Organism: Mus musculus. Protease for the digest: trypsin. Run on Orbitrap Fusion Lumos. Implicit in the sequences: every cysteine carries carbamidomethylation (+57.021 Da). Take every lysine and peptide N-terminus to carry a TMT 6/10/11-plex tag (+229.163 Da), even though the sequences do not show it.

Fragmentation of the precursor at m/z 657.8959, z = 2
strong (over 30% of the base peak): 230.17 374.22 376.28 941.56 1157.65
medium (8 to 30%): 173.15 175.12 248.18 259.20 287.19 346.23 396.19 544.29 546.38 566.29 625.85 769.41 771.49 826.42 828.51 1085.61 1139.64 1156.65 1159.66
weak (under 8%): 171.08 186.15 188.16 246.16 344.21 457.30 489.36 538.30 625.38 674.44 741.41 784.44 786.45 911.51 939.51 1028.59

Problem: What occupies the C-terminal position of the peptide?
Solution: Lysine (K)

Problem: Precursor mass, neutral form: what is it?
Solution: The calculation (m/z − 1.00728) × 2 returns 1313.777 Da.

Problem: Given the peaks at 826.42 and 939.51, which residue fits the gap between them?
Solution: The spacing comes out at 113.09. That corresponds to leucine or isoleucine (L/I), residue mass 113.08.

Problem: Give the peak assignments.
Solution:
376.28 y1
489.36 y2
546.38 y3
674.44 y4
771.49 y5
828.51 y6
941.56 y7
1028.59 y8
287.19 b1
374.22 b2
544.29 b4
769.41 b6
826.42 b7
939.51 b8
259.20 a1
346.23 a2
741.41 a6
911.51 a8
171.08 internal P(ox)G
396.19 internal P(ox)GPQ
566.29 internal P(ox)GPQGI
230.17 intact tag

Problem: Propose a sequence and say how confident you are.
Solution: GSP(ox)GPQGIK (confidence 0.90)

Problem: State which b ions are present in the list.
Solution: b1, b2, b4, b6, b7 and b8.

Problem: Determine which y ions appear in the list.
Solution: y1, y2, y3, y4, y5, y6, y7 and y8.